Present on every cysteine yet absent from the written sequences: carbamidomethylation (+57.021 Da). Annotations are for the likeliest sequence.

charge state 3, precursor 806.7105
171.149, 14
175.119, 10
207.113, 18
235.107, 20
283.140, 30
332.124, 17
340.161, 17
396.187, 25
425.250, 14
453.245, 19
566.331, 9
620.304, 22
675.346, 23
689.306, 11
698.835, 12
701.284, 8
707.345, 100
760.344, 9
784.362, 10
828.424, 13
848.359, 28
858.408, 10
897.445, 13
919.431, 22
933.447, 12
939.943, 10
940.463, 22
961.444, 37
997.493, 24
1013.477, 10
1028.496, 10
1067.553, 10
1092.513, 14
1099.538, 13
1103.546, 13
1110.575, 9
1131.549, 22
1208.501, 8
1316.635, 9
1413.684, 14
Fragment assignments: {"y6": 620.304, "y16(2+)": 858.408, "y17(2+)": 939.943, "y18(2+)": 1013.477, "y20(2+)": 1092.513, "b2": 235.107, "y13-18(2+)": 698.835, "a2": 207.113}
Assignment: YASAFYGPFRDALDSHPGFGDK, 90%
Modified residues: none
Monoisotopic mass: 2417.1077 Da
Mass error: +0.8 ppm
Intensity explained: 16%
Protein match: Delta-aminolevulinic acid dehydratase (ALAD, D8LEC7)
Protein's organism: Ectocarpus siliculosus
Order not fixed by the main ion series: Y1-A2, S3-A4, G7-H16, P17-K22
Likely also present: VVPGQGIIFM(ox)SYER (2+, m/z 806.41): y1 175.119, y6 848.359, y7 961.444, y9 1131.549, y11 1316.635, y12 1413.684

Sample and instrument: The sample was obtained from Ectocarpus siliculosus. Experimental condition: strain: Ec32; material: histones from isolated nuclei; extract: acid-extracted histones, SDS-PAGE gel band, protease digest. The protease used was trypsin. Spectra from Q Exactive HF-X, fragmentation method HCD.